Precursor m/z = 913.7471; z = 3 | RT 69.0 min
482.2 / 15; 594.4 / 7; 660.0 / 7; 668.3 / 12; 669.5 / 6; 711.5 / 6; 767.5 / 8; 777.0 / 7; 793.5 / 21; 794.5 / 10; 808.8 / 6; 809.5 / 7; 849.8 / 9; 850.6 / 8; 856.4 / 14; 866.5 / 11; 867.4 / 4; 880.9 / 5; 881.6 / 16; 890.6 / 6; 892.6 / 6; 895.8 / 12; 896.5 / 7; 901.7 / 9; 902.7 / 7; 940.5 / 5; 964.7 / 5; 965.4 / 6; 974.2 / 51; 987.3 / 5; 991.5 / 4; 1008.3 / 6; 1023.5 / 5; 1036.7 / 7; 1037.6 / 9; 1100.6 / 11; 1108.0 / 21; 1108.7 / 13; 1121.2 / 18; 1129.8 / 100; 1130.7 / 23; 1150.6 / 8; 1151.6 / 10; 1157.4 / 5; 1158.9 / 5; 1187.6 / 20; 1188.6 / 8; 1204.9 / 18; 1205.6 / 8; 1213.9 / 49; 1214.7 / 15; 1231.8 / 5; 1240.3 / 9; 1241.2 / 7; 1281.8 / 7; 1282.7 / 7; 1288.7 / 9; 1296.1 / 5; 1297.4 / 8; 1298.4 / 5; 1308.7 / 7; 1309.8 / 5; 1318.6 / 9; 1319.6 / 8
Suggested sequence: VDVPAPDVNTN(+0.98)GQIMSWM(+15.99)VDEYNK
P(correct): 90%
Other contenders: VDVPAPDVNTNGQ(+0.98)IMSWM(+15.99)VDEYNK (prob. 5%)
Molecular formula: C118H179N29O42S2
Monoisotopic mass: 2738.2204 Da
Error: -0.3 ppm
Intensity explained: 56%
Bond coverage: 14 of 23
Labelled peaks (top candidate): y5 (668.3); y6 (767.5); y8 (1100.6); y9 (1187.6); y9²⁺ (594.4); y10 (1318.6); y10²⁺ (660.0); y13²⁺ (808.8); y14²⁺ (866.5); y16²⁺ (974.2); y17²⁺ (1023.5); y19²⁺ (1129.8); y21²⁺ (1213.9); b5 (482.2); b8 (793.5); b13 (1308.7); b14²⁺ (711.5); b15²⁺ (777.0); b22²⁺ (1240.3); b23²⁺ (1297.4); y7-H2O (896.5); b10-NH3 (991.5); y5 iso1 (669.5); b8 iso1 (794.5); y9 iso1 (1188.6); b13 iso1 (1309.8); y10 iso1 (1319.6)

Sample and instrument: Taxonomy: Clostridioides difficile 630. Recorded for this sample: strain: 630Δerm; material: cells; extract: cytosolic protein fraction; medium: brain heart infusion (BHI) complex medium; time: late exponential phase; internal standard: 15N-labelled cells grown on 15N-CDCM. Enzyme: trypsin. Instrument = LTQ Orbitrap Velos; fragmentation = CID. Fragments were measured at unit resolution, so match them within 0.5 m/z.